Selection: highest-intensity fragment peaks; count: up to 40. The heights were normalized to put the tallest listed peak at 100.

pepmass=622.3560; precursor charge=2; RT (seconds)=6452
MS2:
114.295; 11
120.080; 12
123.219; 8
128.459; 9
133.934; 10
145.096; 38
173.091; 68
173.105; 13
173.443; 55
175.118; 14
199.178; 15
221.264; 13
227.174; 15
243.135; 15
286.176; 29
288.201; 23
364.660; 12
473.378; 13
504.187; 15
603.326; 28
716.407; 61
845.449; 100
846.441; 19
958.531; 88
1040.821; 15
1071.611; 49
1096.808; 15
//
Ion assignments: y1 +R 175.118, y2 +L 288.201, y4 +WE 603.326, y5 +L 716.407, y6 +E 845.449, y7 +L 958.531, y8 +L 1071.611, b2 +TA 173.091, b3 +L 286.176, a2 145.096, int LL-CO 199.178, int LL 227.174, int LE 243.135
Candidates: {"TALLELWELR": 0.99}
PTMs: none
Elemental formula: C58H94N14O16
Precursor error: +0.2 ppm
Explained intensity: 71%
Cleavages seen: 7 of 9
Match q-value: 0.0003
Source protein: Spectrin alpha chain, non-erythrocytic 1 (Sptan1, P16546)
Position in protein: 450-459
Observed mass: 1242.697 Da
Order not fixed by the main ion series: T1-A2, W7-E8

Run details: Species: Mus musculus. The study asks how the small GTPase Rab27 shapes brain vascular integrity and immune cell entry into brain tumors. CD31-positive endothelial cells were sorted from brains of Rab27a/b double heterozygous and double knockout mice, from normal brain and from GL261 glioma tumors, and compared by label-free proteomics. Experimental condition: genotype: Rab27a/b double heterozygous; time: 3 months of age. enzyme=trypsin. Spectra from Orbitrap Fusion.